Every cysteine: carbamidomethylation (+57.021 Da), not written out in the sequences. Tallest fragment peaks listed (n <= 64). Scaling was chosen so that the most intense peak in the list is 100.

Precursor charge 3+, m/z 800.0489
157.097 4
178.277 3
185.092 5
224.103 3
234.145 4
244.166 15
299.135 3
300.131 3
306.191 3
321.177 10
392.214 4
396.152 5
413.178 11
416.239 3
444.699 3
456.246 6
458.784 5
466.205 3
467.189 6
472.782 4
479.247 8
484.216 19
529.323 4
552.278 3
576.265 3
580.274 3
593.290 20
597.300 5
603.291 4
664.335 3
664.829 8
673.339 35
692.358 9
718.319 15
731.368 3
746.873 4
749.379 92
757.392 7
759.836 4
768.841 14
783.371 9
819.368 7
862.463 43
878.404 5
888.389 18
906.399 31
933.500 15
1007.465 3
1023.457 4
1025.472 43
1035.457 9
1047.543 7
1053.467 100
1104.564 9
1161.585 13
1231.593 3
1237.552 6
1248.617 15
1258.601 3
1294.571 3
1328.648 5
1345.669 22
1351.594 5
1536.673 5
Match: VSRMEDTSFPSGGNAIGVNSASSK, 0.99
Modifications: none | Chemical formula: C98H160N30O38S | Error: +0.8 ppm | Matched intensity: 87% | Backbone bonds with an ion: 18 of 23 | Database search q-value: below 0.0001 | From protein: Protein enabled homolog (ENAH, Q8N8S7) | Location: 404-427 | Protein's organism: Homo sapiens | Measured neutral mass: 2397.125 Da
Fragment ions: 157.097 [int(GV)], 185.092 [int(PS)], 234.145 [y2], 299.135 [int(PSGG)], 300.131 [int(GGNA)], 321.177 [y3], 392.214 [y4], 413.178 [int(PSGGN)], 444.699 [b8-18(2+)], 479.247 [y5], 484.216 [int(PSGGNA)], 576.265 [y6-17], 593.290 [y6], 603.291 [b5], 664.335 [y15-18(2+)], 664.829 [y15-17(2+)], 673.339 [y15(2+)], 692.358 [y7], 718.319 [b6], 731.368 [y8-18], 746.873 [y16(2+)], 749.379 [y8], 759.836 [b15-18(2+)], 768.841 [b15(2+)], 819.368 [b7], 862.463 [y9], 878.404 [a8], 888.389 [b8-18], 906.399 [b8], 933.500 [y10], 1025.472 [a9], 1035.457 [b9-18], 1047.543 [y11], 1053.467 [b9], 1104.564 [y12], 1161.585 [y13], 1231.593 [y14-17], 1237.552 [b11], 1248.617 [y14], 1294.571 [b12], 1328.648 [y15-17], 1345.669 [y15], 1351.594 [b13], 1536.673 [b15]

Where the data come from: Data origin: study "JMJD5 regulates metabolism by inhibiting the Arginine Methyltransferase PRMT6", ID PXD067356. Species in the dataset: Homo sapiens and Mus musculus. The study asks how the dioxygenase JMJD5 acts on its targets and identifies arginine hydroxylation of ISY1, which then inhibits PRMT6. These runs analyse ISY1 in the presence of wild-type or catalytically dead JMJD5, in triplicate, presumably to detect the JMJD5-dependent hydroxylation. The sample: genotype: JMJD5 wild type. Proteolytic enzyme: trypsin. Instrument used: Orbitrap Fusion Lumos. Fragmentation used: HCD.